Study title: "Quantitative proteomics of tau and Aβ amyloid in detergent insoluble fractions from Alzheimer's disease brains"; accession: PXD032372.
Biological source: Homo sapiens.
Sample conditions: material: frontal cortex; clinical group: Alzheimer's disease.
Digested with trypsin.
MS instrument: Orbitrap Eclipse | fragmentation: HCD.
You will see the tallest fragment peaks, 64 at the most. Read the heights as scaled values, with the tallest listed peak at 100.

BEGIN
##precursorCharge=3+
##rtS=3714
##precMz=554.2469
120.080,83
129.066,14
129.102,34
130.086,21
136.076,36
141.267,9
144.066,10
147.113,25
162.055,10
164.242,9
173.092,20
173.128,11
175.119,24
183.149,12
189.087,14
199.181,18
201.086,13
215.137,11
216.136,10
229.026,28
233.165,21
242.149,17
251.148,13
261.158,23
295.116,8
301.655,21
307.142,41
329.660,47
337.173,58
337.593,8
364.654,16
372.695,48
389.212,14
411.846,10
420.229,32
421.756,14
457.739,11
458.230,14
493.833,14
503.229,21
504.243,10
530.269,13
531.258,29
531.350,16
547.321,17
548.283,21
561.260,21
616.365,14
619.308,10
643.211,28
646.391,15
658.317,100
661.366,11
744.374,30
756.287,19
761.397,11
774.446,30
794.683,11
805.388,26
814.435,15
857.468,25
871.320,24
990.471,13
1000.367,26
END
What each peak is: 147.113 = y1 | 307.142 = y2 | 420.229 = y3 | 548.283 = y4 | 661.366 = y5 | 643.211 = b5 | 756.287 = b6 | 871.320 = b7 | 1000.367 = b8 | 129.102 = y1-H2O | 130.086 = y1-NH3 | 530.269 = y4-H2O | 531.258 = y4-NH3 | 189.087 = a2
Top hit: DTC(+57.02)HELDELQLC(+57.02)K - confident
PTMs: carbamidomethylation on C3 and carbamidomethylation on C12 | Explained intensity: 24% | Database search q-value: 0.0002 | From protein: Zinc finger MYND domain-containing protein 11 (ZMYND11, Q15326) | Protein's organism: Homo sapiens | Measured neutral mass: 1659.719 Da | Residues whose order the peaks leave open: D1-E5
Probable co-eluting peptide: HLDHVAALFPGDVDR/3 at m/z 554.62, with 175.119 = y1 | 251.148 = b2 | 389.212 = y3 | 561.260 = y5 | 658.317 = y6 | 744.374 = b7